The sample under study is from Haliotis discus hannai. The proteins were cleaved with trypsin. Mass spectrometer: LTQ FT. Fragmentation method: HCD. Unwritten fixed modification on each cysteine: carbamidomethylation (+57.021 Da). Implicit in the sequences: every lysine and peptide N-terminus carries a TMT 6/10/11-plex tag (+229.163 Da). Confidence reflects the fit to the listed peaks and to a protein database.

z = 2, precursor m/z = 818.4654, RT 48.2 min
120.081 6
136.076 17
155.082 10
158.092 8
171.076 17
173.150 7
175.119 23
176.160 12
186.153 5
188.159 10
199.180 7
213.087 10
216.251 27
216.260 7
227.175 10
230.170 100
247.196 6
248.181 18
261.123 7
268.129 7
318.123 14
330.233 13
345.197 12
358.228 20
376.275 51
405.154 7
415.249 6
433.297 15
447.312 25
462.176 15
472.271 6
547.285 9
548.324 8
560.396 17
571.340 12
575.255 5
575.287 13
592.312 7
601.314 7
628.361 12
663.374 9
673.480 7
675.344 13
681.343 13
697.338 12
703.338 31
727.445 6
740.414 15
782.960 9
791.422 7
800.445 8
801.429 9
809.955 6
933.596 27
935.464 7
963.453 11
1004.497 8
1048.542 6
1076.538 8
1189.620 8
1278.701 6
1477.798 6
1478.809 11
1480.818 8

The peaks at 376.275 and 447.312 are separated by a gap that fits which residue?
The peaks are 71.037 apart, matching alanine (A) with residue mass 71.037.

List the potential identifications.
QGCQPYLLAK
How sure: near certain

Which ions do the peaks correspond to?
intact tag	230.170
y1	376.275
b4	703.338
y6	933.596
y2	447.312
b1	358.228
y3	560.396
imm(Y)	136.076
a4	675.344
a1	330.233
b6	963.453
a3	547.285
b7	1076.538
b8	1189.620
a6	935.464
y4	673.480
b2	415.249
precursor-17^2	809.955
a7	1048.542
y9	1278.701

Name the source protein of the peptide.
Cathepsin B-like cysteine proteinase (R4JJT1), residues 182 to 191.

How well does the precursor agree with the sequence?
That is an error of -3.5 ppm, since the calculated m/z is 818.4683.

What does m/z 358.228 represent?
m/z 358.228 is labelled b1, which refers to the first residue (Q), charge 1+.